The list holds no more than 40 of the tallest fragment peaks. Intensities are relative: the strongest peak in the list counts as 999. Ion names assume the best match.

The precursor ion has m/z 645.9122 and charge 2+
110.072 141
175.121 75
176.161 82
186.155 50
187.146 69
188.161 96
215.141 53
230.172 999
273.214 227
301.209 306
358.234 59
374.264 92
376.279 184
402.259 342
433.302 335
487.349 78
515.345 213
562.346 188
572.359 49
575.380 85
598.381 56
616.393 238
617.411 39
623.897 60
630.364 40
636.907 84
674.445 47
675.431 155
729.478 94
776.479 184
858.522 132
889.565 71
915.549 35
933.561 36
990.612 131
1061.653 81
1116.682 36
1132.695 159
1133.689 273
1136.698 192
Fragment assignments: 187.146 int. TL-CO; 215.141 int. TL; 230.172 tag ion; 273.214 a1; 301.209 b1; 374.264 a2; 376.279 y1; 402.259 b2; 433.302 y2; 487.349 a3; 515.345 b3; 562.346 y3; 598.381 b4-H2O; 616.393 b4; 636.907 p-H2O++; 675.431 y4; 729.478 b5; 776.479 y5; 858.522 b6; 889.565 y6; 915.549 b7; 990.612 y7
Putative peptide: (+229.16)-ATLTLEGK(+229.16) [firm, 99%]
PTMs: a TMT 6/10/11-plex tag on the N-terminus and a TMT 6/10/11-plex tag on K8; Formula: C52[13C]8H105N11[15N]2O17; Theoretical neutral mass: 1289.7960 Da; Explained intensity: 73%; Bond coverage: 7 of 7; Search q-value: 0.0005; Stretches of unproven order: none

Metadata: The proteins underwent trypsin digestion. Fragment ions were generated by HCD.